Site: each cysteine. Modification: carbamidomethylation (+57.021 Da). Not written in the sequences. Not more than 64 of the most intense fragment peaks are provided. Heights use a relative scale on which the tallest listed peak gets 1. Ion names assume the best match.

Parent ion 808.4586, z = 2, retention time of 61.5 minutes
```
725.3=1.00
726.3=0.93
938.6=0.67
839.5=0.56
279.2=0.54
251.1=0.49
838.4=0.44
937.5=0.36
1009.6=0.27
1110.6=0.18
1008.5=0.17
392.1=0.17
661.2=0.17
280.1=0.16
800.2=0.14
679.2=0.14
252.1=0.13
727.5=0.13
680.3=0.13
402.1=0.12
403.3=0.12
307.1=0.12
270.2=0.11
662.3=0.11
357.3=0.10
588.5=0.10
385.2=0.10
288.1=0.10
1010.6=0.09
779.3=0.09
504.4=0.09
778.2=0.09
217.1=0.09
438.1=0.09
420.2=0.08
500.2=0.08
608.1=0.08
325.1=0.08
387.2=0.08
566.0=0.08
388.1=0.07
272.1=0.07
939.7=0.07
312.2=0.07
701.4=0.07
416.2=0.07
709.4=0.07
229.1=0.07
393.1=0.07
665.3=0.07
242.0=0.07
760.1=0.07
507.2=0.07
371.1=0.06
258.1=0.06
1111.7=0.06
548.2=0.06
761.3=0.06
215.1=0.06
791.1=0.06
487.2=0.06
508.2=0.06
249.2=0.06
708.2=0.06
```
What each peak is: 288.1 y2, 402.1 y3, 725.3 y6, 838.4 y7, 420.2 y7++, 937.5 y8, 1008.5 y9, 279.2 b2, 392.1 b3, 507.2 b4, 608.1 b5, 679.2 b6, 778.2 b7, 385.2 y3-NH3, 661.2 b6-H2O, 251.1 a2
ID: DYIDTAVIPLINIR
Reliability: 0.99
PTMs: none; Formula: C74H122N18O22; Monoisotopic mass: 1614.8981 Da; Precursor mass error: +2.8 ppm; Intensity explained: 40%; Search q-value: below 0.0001; Protein: Uncharacterized protein YpiF (ypiF, P54391); Protein's organism: Bacillus subtilis; Residues whose order the peaks leave open: D1-Y2, P9-I11, I13-R14

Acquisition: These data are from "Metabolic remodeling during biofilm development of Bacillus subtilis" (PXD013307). Organism of origin: Bacillus subtilis subsp. subtilis NCIB 3610 = ATCC 6051 = DSM 10. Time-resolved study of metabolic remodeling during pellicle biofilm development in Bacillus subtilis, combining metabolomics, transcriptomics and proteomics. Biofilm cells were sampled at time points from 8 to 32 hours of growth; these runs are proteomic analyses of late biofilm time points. The sample: strain: NCIB 3610; material: pellicle biofilm cells; time: 28 h. The digest was prepared with trypsin. Note that fragmentation was by HCD. Low-resolution MS/MS; allow 0.5 m/z on fragment masses.